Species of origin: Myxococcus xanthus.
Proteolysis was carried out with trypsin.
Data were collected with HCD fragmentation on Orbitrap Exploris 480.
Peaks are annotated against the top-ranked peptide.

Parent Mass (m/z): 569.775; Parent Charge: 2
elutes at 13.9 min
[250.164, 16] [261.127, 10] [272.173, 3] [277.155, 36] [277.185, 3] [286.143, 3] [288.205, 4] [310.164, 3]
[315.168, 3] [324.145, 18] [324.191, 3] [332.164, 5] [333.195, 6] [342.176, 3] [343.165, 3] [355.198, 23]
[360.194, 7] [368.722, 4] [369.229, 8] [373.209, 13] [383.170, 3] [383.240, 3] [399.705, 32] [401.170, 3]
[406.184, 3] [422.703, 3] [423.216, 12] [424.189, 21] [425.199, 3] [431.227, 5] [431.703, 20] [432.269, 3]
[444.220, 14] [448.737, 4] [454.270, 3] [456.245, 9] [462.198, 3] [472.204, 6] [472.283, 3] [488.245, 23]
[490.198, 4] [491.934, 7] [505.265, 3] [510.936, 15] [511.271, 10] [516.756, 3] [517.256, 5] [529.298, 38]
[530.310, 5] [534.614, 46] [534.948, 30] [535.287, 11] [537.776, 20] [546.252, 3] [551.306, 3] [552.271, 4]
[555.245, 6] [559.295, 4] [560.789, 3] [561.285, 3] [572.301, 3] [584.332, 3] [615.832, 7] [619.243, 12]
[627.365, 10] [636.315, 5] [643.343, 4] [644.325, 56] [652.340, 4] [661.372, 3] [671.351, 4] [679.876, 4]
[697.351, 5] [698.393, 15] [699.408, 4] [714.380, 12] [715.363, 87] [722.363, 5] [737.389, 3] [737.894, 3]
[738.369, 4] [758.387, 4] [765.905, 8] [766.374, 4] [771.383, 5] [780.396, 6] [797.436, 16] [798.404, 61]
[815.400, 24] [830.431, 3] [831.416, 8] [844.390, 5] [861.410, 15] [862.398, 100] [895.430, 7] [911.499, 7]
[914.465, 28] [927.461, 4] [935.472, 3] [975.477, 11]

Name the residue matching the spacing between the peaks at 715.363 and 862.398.
Subtraction gives 147.035, which matches the residue mass of methionine (M) with oxidation (147.035).

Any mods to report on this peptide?
Affirmative: oxidation on M3 and deamidation on N5.

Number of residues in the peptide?
The peptide has 10 residues.

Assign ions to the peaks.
[(277.16, "b2"), (332.16, "internal-LM[Oxidation]A"), (355.20, "y3-H2O"), (360.19, "b3-CH4SO"), (373.21, "y3"), (399.71, "y8-CH4SO++"), (406.18, "b3-H2O"), (424.19, "b3"), (431.23, "b4-CH4SO"), (431.70, "y8++"), (454.27, "y4-H2O"), (456.25, "y9-CH4SO++"), (488.25, "y9++"), (529.30, "y5"), (537.78, "precursor-CH4SO++"), (546.25, "b5-CH4SO"), (644.33, "y6"), (697.35, "y7-H2O"), (715.36, "y7"), (798.40, "y8-CH4SO"), (844.39, "y8-H2O"), (862.40, "y8"), (975.48, "y9")]

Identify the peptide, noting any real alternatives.
* YLM[Oxidation]AN[Deamidated]GVEPK (prob. 99%)

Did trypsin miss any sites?
No, none.